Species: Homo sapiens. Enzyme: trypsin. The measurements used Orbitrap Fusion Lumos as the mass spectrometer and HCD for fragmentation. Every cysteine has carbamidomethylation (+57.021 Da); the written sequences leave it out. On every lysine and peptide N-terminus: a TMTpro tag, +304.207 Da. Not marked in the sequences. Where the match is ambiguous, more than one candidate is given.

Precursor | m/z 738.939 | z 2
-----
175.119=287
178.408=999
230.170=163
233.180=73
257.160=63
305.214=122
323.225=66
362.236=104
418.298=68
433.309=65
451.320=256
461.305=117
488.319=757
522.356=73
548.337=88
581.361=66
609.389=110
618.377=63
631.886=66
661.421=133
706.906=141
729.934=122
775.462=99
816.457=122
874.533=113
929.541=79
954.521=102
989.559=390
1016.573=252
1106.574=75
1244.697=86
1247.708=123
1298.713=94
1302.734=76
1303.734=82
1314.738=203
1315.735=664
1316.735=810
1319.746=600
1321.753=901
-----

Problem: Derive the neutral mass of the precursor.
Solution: First m/z − 1.00728, then × 2: 1475.863 Da.

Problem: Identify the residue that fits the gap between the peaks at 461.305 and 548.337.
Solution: The distance between the peaks is 87.032, which fits the residue mass of serine (S), 87.032.

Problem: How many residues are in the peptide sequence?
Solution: 12 residues in total.

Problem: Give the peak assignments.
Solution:
175.119 → y1
488.319 → y4
816.457 → y8
929.541 → y9
1016.573 → y10
362.236 → b1
461.305 → b2
548.337 → b3
661.421 → b4
775.462 → b6
874.533 → b7
989.559 → b8
257.160 → y2-17
433.309 → a2
729.934 → prec-18^2
305.214 → intact tag

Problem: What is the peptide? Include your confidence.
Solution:
- GVSLGGVDLTVR (0.99)